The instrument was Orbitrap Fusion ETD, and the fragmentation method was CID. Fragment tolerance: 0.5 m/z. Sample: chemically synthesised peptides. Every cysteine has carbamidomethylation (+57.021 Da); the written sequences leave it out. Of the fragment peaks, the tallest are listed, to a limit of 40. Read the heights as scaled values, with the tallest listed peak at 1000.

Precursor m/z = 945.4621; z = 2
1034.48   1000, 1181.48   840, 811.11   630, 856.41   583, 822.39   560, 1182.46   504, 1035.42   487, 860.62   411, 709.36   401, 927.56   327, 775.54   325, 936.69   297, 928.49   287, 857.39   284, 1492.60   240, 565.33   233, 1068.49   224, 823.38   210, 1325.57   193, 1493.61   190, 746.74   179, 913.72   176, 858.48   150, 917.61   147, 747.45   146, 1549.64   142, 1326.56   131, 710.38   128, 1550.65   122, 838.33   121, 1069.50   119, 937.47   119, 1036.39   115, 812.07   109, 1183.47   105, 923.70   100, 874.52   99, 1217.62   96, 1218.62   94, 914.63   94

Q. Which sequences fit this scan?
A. AVVAGPDVFPDPCPGTYK (99%)

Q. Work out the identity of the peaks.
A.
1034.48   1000 y9+, 1181.48   840 y10+, 811.11   630 y15++, 856.41   583 b9+, 822.39   560 y7+, 1182.46   504 y10+ 13C, 1035.42   487 y9+ 13C, 860.62   411 y16++, 709.36   401 b8+, 927.56   327 unassigned, 775.54   325 y14++, 936.69   297 p-H2O++, 928.49   287 unassigned, 857.39   284 b9+ 13C, 1492.60   240 y13+, 565.33   233 y5+, 1068.49   224 b11+, 823.38   210 y7+ 13C, 1325.57   193 b13+, 1493.61   190 y13+ 13C, 746.74   179 y13++, 913.72   176 unassigned, 858.48   150 unassigned, 917.61   147 unassigned, 747.45   146 unassigned, 1549.64   142 y14+, 1326.56   131 b13+ 13C, 710.38   128 b8+ 13C, 1550.65   122 y14+ 13C, 838.33   121 b9-H2O+, 1069.50   119 b11+ 13C, 937.47   119 unassigned, 1036.39   115 unassigned, 812.07   109 unassigned, 1183.47   105 unassigned, 923.70   100 unassigned, 874.52   99 unassigned, 1217.62   96 unassigned, 1218.62   94 unassigned, 914.63   94 unassigned

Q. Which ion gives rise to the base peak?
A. At m/z 1034.48 the ion is y9+, which denotes the last 9 residues (PDPCPGTYK), charge 1+.

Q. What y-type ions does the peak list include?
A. y5, y7, y9, y10, y13, y14, y15 and y16.